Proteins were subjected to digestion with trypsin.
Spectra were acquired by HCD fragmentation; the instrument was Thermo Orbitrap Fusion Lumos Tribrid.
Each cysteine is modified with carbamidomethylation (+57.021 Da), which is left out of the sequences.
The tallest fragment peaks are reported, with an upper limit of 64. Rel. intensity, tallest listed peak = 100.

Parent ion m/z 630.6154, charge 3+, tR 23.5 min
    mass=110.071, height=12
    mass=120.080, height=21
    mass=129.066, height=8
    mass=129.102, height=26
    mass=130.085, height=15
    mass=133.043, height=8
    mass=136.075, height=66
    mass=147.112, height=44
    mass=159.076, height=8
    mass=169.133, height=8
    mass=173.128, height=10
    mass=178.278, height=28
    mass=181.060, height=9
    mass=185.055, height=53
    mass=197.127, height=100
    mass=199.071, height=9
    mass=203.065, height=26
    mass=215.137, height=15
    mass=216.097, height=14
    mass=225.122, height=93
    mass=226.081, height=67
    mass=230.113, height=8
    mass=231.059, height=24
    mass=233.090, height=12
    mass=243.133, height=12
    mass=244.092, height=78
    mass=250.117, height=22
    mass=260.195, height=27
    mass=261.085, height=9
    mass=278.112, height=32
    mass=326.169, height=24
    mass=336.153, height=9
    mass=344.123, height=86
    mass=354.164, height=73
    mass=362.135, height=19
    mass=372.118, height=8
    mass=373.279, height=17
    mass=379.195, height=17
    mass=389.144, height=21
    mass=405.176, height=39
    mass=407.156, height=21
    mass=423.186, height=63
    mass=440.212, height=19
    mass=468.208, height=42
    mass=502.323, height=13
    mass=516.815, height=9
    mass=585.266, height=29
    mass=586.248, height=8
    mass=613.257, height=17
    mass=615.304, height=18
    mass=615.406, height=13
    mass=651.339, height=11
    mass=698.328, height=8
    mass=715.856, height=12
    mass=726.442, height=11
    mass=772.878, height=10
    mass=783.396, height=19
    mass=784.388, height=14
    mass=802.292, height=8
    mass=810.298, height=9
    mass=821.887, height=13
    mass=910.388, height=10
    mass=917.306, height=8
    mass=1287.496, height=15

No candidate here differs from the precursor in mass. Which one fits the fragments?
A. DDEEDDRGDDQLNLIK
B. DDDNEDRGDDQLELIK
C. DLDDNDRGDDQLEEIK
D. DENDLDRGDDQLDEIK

B = DDDNEDRGDDQLELIK. Looking at matched b and y ions, we get 4 for A, 9 for B, 2 for C and 2 for D.

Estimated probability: 99%
Assignments: y1 = 147.112, y2 = 260.195, y1-H2O = 129.102, a2 = 203.065, b2 = 231.059, y3 = 373.279, y1-NH3 = 130.085, y4 = 502.323, y5 = 615.406, y14-NH3²⁺ = 821.887, y12²⁺ = 715.856, y6-NH3 = 726.442, y11²⁺ = 651.339, y13²⁺ = 772.878